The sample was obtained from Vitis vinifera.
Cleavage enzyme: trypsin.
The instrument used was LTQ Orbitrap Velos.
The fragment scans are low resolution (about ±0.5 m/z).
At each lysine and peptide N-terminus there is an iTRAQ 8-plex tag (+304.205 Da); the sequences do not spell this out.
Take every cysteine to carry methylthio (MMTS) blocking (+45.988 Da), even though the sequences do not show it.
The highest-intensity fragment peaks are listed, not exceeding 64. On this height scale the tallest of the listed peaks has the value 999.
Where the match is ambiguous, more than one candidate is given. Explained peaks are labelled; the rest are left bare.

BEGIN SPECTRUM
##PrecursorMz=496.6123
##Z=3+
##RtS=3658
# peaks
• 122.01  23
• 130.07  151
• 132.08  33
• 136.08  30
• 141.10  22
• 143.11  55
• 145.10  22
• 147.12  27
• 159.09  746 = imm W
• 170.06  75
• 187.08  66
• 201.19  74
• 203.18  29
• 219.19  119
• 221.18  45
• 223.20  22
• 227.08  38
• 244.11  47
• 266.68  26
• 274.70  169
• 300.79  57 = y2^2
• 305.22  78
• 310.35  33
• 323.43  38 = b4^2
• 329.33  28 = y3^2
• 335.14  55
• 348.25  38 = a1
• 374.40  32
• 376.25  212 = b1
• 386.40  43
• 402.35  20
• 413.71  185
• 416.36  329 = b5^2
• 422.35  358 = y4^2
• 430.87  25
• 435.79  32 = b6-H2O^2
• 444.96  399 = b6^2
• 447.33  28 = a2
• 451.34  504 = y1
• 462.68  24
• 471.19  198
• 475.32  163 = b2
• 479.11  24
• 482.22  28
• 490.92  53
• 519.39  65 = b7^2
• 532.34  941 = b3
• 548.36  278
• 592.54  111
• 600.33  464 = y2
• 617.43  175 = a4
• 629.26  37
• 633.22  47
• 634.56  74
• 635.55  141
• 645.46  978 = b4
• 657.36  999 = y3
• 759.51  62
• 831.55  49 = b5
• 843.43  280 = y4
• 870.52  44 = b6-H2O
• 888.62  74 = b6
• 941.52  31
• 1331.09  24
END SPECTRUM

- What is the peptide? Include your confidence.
  #1 AVGIWGCK: 0.99

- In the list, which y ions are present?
  y1, y2, y3 and y4.

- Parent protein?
  60S ribosomal protein L37a-2 (Os05g0557000_0, A0A438DYU0), residues 70 to 77; number of other genes with the same peptide: 4.